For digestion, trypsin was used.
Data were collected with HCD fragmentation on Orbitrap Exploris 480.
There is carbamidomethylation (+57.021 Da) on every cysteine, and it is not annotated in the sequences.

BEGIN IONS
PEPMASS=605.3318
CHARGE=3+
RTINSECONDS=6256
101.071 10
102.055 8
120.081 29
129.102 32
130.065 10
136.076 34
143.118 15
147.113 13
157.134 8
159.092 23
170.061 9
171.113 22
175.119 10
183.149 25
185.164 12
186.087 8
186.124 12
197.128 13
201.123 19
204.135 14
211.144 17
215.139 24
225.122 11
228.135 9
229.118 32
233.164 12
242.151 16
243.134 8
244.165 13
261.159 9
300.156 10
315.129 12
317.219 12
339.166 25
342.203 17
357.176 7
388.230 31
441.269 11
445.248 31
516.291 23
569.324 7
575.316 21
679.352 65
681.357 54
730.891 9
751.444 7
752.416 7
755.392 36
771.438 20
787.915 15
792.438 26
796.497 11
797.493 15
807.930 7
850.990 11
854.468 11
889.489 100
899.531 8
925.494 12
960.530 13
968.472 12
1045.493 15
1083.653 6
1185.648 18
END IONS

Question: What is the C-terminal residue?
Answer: R, arginine.

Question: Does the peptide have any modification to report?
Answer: Modifications to report: none.

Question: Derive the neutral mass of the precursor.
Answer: 1812.974 Da, where the mass equals 3 times (m/z − 1.00728).

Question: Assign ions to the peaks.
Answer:
* 175.119 = y1
* 388.230 = y4
* 516.291 = y5
* 679.352 = y6
* 792.438 = y7
* 889.489 = y8
* 445.248 = y8++
* 960.530 = y9
* 229.118 = b2
* 342.203 = b3
* 441.269 = b4
* 569.324 = b5
* 755.392 = b7
* 854.468 = b8
* 925.494 = b9
* 201.123 = a2
* 183.149 = int(PL-CO)
* 186.087 = int(QG)
* 211.144 = int(PL)
* 215.139 = int(EL-CO)
* 225.122 = int(EL-H2O)
* 228.135 = int(VQ)
* 243.134 = int(EL)
* 315.129 = int(QAD)
* 357.176 = int(ADVA)
* 101.071 = Imm-Q
* 102.055 = Imm-E
* 136.076 = Imm-Y

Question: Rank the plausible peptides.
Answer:
- VELVQADVAPLYQGVGR 99%
Apparently also in the isolation window: LGAASAFLALKPSEVALR (3+, m/z 605.36): b2 171.113, b3 242.151, y7 771.438, y8 899.531, y10 1083.653